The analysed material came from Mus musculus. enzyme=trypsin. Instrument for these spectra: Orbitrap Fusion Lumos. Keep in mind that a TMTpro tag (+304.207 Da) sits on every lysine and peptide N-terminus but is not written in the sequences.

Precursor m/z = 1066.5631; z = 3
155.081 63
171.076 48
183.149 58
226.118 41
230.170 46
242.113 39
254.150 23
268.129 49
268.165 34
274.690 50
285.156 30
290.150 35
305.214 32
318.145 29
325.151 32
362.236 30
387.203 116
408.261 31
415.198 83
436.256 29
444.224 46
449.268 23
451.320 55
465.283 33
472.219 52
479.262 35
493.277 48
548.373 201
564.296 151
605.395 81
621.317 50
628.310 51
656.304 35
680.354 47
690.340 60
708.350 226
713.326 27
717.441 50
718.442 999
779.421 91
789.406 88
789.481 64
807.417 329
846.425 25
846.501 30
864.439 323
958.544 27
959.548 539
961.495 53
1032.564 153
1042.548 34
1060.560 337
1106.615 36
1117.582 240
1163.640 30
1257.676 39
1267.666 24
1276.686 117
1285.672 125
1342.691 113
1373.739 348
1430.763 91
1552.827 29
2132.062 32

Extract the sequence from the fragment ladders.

The precursor's neutral mass is 3196.667 Da, given m/z 1066.5631 and charge 3+.

y ions read from the C-terminal end; the starting point is water plus a proton (19.018):
y1 451.320: +432.302 = K(+304.21)
y2 548.373: +97.053 = P
y3 605.395: +57.022 = G
y4 718.442: +113.047 = P(+15.99)
y5 789.481: +71.039 = A
y6 846.501: +57.020 = G
y7 959.548: +113.047 = P(+15.99)
y8 1106.615: +147.067 = F
y9 1163.640: +57.025 = G
y10 1276.686: +113.046 = P(+15.99)
y11 1373.739: +97.053 = P
y12 1430.763: +57.024 = G
How far from the last y ion to MH+? 1766.91 = a gap, not read here

We read the b series from the N-terminus, starting from a proton (1.007):
b1 362.236: +361.229 = G with the terminal +304.21
b2 449.268: +87.032 = S
b3 564.296: +115.028 = D
b4 621.317: +57.021 = G
b5 708.350: +87.033 = S
b6 807.417: +99.067 = V
b7 864.439: +57.022 = G
b8 961.495: +97.056 = P
b9 1060.560: +99.065 = V
b10 1117.582: +57.022 = G
b12 1285.672: +168.090 = possibly A + P (order not shown)
b13 1342.691: +57.019 = G
b15 1552.827: +210.136 = possibly L/I + P (order not shown)

Across the two ladders, b 1552.827 to the complement of y 1430.763: 215.09 = possibly N + T, or Q + S (order not shown)

Partial sequence: GSDGSVGPVG[168.090]G[210.136][215.09]GPP[+15.9949]GFP[+15.9949]GAP[+15.9949]GPK.

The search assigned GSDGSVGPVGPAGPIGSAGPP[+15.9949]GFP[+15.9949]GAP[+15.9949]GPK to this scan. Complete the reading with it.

168.090 = PA (calculated 168.090)
210.136 = PI (calculated 210.137)
215.09 = GSA (calculated 215.091)
Peptide mass: 3196.665 Da (calculated).

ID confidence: high
Peaks accounted for: y1 = 451.32; y2 = 548.37; y2²⁺ = 274.69; y3 = 605.40; y4 = 718.44; y5 = 789.48; y6 = 846.50; y7 = 959.55; y8 = 1106.62; y9 = 1163.64; y10 = 1276.69; y11 = 1373.74; y12 = 1430.76; b1 = 362.24; b2 = 449.27; b3 = 564.30; b4 = 621.32; b5 = 708.35; b6 = 807.42; b7 = 864.44; b8 = 961.50; b9 = 1060.56; b10 = 1117.58; b12 = 1285.67; b13 = 1342.69; b15 = 1552.83; b5-H2O = 690.34; b6-H2O = 789.41; b7-H2O = 846.43; b9-H2O = 1042.55; b12-H2O = 1267.67; a5 = 680.35; a6 = 779.42; a9 = 1032.56; a12 = 1257.68; internal GP = 155.08; internal P[+15.9949]G = 171.08; internal GPA = 226.12; internal P[+15.9949]GA = 242.11; internal VGP = 254.15; internal GPP[+15.9949] = 268.13; internal GPI = 268.17; internal P[+15.9949]GF = 318.15; internal GPP[+15.9949]G = 325.15; internal PP[+15.9949]GF = 415.20; internal PAGPI = 436.26; internal PVGPAG = 479.26; internal PAGPIG = 493.28; whole tag = 305.21